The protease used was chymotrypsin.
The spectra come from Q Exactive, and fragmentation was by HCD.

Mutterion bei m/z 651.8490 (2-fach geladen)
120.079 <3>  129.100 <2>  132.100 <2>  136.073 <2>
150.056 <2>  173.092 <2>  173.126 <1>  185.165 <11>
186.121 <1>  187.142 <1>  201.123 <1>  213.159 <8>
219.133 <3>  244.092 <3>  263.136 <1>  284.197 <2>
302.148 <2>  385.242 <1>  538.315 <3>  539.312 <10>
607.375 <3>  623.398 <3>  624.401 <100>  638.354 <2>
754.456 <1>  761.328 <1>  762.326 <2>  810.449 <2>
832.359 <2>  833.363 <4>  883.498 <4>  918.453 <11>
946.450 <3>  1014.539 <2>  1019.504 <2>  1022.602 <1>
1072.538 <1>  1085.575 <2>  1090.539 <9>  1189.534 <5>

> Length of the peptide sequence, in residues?
It has 12 residues.

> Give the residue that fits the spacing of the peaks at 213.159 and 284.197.
gap=71.038; residue=alanine (A); residue mass=71.037

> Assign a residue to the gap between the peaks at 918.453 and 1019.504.
The difference is 101.051, which corresponds to threonine (T), residue mass 101.048.

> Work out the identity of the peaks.
150.056	y1+
918.453	y8+
1019.504	y9+
1090.539	y10+
213.159	b2+
284.197	b3+
385.242	b4+
539.312	b6+
1022.602	b10+
1072.538	y10-H2O+
185.165	a2+

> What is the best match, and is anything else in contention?
LVATPGRLVDMM, 0.99

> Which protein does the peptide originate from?
ATP-dependent RNA helicase DDX3X (DDX3X, O00571), residues 320 to 331; number of other genes with the same peptide: 1.